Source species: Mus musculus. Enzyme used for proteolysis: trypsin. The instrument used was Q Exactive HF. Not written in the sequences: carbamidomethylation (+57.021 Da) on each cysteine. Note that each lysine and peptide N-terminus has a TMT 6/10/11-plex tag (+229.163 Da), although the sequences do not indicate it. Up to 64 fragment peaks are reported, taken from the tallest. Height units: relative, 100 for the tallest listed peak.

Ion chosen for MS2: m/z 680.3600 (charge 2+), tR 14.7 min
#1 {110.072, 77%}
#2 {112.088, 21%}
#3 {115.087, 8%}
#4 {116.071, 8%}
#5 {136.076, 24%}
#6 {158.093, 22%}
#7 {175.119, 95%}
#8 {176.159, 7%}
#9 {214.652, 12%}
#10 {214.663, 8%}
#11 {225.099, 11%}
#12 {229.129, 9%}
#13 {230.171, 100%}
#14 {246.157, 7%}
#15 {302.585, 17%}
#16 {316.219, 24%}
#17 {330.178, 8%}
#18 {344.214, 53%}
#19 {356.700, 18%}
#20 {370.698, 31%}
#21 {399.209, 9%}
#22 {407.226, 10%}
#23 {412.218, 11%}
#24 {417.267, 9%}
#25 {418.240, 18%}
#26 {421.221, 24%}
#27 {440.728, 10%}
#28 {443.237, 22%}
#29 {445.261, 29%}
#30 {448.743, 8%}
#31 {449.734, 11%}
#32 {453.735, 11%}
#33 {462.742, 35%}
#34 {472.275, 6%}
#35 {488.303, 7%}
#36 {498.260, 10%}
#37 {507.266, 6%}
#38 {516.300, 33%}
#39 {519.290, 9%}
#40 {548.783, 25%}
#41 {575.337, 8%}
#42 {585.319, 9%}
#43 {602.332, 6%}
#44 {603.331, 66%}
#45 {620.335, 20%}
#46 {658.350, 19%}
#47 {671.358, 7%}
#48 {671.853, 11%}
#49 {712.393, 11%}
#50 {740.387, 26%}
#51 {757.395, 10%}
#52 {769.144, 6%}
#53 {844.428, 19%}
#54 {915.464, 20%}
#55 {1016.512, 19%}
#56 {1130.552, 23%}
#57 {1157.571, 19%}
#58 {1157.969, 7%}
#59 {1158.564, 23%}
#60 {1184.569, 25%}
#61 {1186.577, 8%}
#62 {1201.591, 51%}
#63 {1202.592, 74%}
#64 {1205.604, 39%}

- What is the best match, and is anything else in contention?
  NTASHTTATAR
Confidence in the match: probable

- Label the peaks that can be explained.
  cleaved tag: 230.171
y1: 175.119
imm. H: 110.072
b4: 603.331
b1: 344.214
b7-H2O++: 462.742
b3: 516.300
b5++: 370.698
b2: 445.261
b5: 740.387
b9-H2O++: 548.783
a1: 316.219
b6++: 421.221
y1-NH3: 158.093
imm. R-NH3: 112.088
y6: 620.335
y9: 915.464
y10: 1016.512
y8: 844.428
y4: 418.240
a5: 712.393
int(SH): 225.099
parent-NH3++: 671.853
b6-H2O++: 412.218
y7: 757.395
b8-H2O++: 498.260
y2-NH3: 229.129
b4-H2O: 585.319
y5: 519.290
a2: 417.267
a4: 575.337
y3-NH3: 330.178
y2: 246.157
a3: 488.303
parent-H2O++: 671.358
b8++: 507.266
y6-H2O: 602.332

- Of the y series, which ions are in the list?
  y1, y2, y4, y5, y6, y7, y8, y9 and y10.

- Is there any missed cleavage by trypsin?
  No, none.